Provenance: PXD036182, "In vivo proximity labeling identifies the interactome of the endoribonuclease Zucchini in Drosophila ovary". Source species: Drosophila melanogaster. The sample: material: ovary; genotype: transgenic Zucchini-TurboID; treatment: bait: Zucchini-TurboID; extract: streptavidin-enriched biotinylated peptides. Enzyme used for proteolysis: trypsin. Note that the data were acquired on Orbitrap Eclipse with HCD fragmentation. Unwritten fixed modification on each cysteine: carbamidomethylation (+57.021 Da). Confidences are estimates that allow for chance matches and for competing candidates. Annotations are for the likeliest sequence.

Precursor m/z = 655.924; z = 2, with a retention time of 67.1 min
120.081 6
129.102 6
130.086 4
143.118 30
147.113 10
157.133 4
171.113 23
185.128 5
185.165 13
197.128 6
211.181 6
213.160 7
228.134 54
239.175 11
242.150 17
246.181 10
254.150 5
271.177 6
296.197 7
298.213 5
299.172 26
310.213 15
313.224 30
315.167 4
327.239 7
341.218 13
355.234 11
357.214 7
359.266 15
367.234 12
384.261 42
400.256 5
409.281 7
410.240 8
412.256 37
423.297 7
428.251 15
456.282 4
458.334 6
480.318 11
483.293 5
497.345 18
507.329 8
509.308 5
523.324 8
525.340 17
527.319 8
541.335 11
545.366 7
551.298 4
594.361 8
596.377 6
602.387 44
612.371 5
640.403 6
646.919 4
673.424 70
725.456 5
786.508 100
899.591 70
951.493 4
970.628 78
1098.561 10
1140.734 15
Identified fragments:
| m/z | ion |
|---|---|
| 147.113 | y1 |
| 246.181 | y2 |
| 359.266 | y3 |
| 458.334 | y4 |
| 545.366 | y5 |
| 602.387 | y6 |
| 673.424 | y7 |
| 786.508 | y8 |
| 899.591 | y9 |
| 970.628 | y10 |
| 1140.734 | y12 |
| 171.113 | b2 |
| 228.134 | b3 |
| 341.218 | b4 |
| 412.256 | b5 |
| 525.340 | b6 |
| 129.102 | y1-18 |
| 130.086 | y1-17 |
| 507.329 | b6-18 |
| 143.118 | a2 |
| 313.224 | a4 |
| 384.261 | a5 |
| 497.345 | a6 |
| 646.919 | prec-18^2 |
| 157.133 | internal-LA-28 |
| 185.128 | internal-LA |
| 185.165 | internal-VL-28 |
| 213.160 | internal-VL |
| 242.150 | internal-GLA |
| 298.213 | internal-LAI |
| 315.167 | internal-AGSV |
| 355.234 | internal-LGLA |
| 357.214 | internal-GSVL |
Call: GLGLAIIAGSVLVK [99%]
Modifications: none; Matched intensity: 76%; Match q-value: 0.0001; Taxon: Drosophila melanogaster; Neutral mass: 1309.833 Da; Order taken from the database: G1-L2